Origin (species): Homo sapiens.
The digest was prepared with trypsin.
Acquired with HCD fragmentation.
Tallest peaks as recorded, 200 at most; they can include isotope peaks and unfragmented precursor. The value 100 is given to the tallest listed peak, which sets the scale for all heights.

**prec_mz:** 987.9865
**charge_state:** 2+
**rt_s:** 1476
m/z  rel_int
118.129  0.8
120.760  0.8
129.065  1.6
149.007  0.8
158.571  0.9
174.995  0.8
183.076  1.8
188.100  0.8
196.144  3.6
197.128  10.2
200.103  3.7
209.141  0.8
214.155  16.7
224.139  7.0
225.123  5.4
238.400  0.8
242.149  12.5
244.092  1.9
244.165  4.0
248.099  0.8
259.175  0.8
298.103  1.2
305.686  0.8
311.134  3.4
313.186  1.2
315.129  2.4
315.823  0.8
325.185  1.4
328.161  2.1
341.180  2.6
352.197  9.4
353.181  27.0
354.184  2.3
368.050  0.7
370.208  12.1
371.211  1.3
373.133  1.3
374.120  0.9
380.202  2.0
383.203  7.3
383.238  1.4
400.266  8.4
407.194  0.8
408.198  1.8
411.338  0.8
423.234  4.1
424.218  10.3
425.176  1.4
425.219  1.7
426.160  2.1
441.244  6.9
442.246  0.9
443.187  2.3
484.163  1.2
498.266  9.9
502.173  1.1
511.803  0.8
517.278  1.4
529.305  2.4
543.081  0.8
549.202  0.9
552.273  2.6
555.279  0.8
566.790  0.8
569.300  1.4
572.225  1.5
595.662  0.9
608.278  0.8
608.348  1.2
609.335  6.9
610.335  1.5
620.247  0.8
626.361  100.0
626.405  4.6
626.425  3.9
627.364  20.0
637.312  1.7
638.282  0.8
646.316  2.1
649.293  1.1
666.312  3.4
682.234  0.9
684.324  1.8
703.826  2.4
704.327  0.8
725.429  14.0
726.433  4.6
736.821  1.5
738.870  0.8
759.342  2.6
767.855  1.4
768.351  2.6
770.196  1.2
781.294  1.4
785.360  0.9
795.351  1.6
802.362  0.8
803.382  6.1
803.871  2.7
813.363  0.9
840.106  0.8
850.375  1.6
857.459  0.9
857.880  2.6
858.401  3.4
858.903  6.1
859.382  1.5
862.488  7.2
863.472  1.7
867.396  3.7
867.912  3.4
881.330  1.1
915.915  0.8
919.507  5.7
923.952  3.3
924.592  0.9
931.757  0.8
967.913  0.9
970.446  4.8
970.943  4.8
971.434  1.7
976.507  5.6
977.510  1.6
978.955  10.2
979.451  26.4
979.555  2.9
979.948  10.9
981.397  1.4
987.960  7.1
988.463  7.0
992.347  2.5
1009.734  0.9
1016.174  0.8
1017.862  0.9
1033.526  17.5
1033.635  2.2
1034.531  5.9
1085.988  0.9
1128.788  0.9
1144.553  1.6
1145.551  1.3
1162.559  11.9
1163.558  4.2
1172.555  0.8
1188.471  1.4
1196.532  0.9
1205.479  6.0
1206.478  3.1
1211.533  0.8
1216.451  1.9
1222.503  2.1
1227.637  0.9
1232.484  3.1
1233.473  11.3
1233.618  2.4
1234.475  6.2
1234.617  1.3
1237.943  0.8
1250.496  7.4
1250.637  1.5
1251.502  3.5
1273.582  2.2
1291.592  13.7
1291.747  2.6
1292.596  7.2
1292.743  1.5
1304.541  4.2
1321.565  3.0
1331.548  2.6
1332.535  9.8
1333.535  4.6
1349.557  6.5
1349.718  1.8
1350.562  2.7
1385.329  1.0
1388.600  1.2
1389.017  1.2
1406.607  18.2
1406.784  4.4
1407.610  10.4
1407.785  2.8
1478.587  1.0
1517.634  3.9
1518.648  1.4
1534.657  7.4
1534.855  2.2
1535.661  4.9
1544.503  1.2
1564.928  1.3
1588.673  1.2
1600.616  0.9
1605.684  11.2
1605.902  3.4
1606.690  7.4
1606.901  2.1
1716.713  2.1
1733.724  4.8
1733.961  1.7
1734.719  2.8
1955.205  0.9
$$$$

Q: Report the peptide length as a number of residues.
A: The peptide is 18 residues long.

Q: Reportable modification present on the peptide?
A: No modification to report.

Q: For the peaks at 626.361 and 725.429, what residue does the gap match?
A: A difference of 99.068 is observed; it matches valine (V), residue mass 99.068.

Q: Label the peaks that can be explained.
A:
197.128 int(VP)
200.103 int(QA)
214.155 a2
224.139 b2-H2O
225.123 b2-NH3
242.149 b2
244.092 int(QD)
244.165 y2
313.186 int(LQA)
315.129 int(AQD)
328.161 int(QAQ)
352.197 b3-H2O
353.181 b3-NH3
354.184 b3-NH3 M+1
370.208 b3
371.211 b3 M+1
373.133 int(QDE)
374.120 int(DEE)
383.203 int(PER)
383.238 y3-NH3
400.266 y3
423.234 b4-H2O
424.218 b4-NH3
425.219 b4-NH3 M+1
441.244 b4
442.246 b4 M+1
443.187 int(QAQD)
502.173 int(QDEE)
517.278 y10++
529.305 y4
552.273 b5-NH3
569.300 b5
608.348 y5-H2O
609.335 y5-NH3
610.335 y5-NH3 M+1
626.361 y5
627.364 y5 M+1
637.312 y12-H2O++
646.316 y12++
666.312 b6-H2O
684.324 b6
703.826 y13++
704.327 y13++ M+1
725.429 y6
726.433 y6 M+1
759.342 y14-NH3++
767.855 y14++
795.351 b7-H2O
803.382 y15++
813.363 b7
857.880 b16-NH3++
858.401 y16-H2O++
858.903 y16-NH3++
862.488 y7
919.507 y8
923.952 y17++

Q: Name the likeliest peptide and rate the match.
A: QLQAQDEEGGGHVPERPK (confidence 0.99)

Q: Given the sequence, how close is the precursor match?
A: Error +1.5 ppm vs. calculated m/z 987.9850.

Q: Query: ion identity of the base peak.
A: The peak at m/z 626.361 comes from y5, that is, the last 5 residues (PERPK), charge 1+.

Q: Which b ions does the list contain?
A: b2, b3, b4, b5, b6 and b7.

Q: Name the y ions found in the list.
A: y2, y3, y4, y5, y6, y7, y8, y10, y12, y13, y14, y15 and y17.